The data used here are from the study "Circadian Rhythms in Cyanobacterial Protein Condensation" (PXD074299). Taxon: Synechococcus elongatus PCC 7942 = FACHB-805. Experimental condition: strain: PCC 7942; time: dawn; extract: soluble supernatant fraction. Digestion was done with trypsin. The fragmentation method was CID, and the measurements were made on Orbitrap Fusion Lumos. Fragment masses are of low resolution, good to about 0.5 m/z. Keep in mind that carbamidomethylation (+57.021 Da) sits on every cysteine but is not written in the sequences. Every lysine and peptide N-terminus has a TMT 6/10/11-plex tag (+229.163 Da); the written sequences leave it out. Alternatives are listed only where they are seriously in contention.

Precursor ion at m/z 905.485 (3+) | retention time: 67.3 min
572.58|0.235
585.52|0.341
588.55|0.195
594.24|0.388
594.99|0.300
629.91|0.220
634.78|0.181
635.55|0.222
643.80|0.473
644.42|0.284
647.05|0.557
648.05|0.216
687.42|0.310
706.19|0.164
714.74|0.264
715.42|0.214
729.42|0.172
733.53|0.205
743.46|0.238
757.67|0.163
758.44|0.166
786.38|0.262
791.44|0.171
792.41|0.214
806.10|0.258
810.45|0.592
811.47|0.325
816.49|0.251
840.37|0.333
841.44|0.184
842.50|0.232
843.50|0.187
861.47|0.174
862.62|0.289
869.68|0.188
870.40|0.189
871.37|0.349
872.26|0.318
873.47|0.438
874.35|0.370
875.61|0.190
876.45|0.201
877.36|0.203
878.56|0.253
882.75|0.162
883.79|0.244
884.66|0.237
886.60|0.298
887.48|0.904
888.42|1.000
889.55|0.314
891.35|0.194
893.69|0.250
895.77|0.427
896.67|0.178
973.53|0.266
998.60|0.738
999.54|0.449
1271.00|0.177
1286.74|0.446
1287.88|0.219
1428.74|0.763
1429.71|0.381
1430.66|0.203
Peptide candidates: no peptide assigned